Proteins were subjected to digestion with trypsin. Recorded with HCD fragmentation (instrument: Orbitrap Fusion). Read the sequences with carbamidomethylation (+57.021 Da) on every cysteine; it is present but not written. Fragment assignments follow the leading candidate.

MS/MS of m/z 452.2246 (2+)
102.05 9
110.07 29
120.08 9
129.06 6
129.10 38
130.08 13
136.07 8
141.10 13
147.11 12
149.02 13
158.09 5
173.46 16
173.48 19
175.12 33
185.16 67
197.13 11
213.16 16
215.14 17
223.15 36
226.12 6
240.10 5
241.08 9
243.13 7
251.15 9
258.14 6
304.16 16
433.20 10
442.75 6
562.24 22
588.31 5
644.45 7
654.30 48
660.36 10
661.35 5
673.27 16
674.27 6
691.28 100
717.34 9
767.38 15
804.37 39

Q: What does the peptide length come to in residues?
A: Length: 7 residues.

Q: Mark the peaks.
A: 102.05 -> imm. E, 158.09 -> y1-NH3, 175.12 -> y1, 185.16 -> a2, 213.16 -> b2, 215.14 -> internal LE-CO, 243.13 -> internal LE, 304.16 -> y2, 433.20 -> y3, 562.24 -> y4, 673.27 -> y5-H2O, 691.28 -> y5, 804.37 -> y6

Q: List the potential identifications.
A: VLEEEER 99%

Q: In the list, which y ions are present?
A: y1, y2, y3, y4, y5 and y6.

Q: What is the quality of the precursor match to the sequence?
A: The calculated m/z is 452.2245, so the error is +0.1 ppm.